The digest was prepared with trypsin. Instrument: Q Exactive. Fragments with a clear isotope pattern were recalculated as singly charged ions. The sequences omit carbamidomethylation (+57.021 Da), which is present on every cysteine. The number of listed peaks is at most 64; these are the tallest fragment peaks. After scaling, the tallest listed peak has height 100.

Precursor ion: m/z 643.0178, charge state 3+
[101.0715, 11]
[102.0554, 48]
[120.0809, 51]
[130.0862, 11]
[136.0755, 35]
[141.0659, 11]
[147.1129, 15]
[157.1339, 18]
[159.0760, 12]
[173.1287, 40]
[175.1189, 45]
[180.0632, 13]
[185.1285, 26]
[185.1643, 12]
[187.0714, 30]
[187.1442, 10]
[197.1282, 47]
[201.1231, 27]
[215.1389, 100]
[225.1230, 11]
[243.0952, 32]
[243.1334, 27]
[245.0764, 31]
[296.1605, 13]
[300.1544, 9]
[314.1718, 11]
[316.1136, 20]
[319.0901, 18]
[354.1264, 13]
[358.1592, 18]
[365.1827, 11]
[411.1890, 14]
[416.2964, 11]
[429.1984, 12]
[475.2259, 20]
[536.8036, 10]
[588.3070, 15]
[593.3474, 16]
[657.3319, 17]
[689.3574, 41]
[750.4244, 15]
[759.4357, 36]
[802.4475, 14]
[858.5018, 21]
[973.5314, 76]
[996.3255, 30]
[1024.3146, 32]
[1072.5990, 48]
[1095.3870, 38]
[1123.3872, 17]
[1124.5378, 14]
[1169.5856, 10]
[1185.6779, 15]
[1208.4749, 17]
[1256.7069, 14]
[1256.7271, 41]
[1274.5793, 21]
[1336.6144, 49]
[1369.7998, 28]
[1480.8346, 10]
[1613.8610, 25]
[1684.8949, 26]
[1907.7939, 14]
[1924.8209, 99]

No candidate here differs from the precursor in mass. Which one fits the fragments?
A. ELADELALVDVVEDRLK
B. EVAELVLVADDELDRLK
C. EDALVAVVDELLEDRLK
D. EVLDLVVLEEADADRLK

It's A: ELADELALVDVVEDRLK. Matching b and y ions: 16 for A, 4 for B, 5 for C and 2 for D.

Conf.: secure, 99%
Annotation: a1 = 102.0554, y1-17 = 130.0862, y1 = 147.1129, a2 = 215.1389, b2-18 = 225.1230, b2 = 243.1334, b3-18 = 296.1605, int. LAD = 300.1544, b3 = 314.1718, int. ADE = 316.1136, int. DEL = 358.1592, b4-18 = 411.1890, y3 = 416.2964, b4 = 429.1984, y9^2+ = 536.8036, y10^2+ = 593.3474, y6 = 759.4357, y7 = 858.5018, y8 = 973.5314, y9 = 1072.5990, y10 = 1185.6779, y11 = 1256.7271, y12 = 1369.7998, y13-18 = 1480.8346, y14 = 1613.8610, y15 = 1684.8949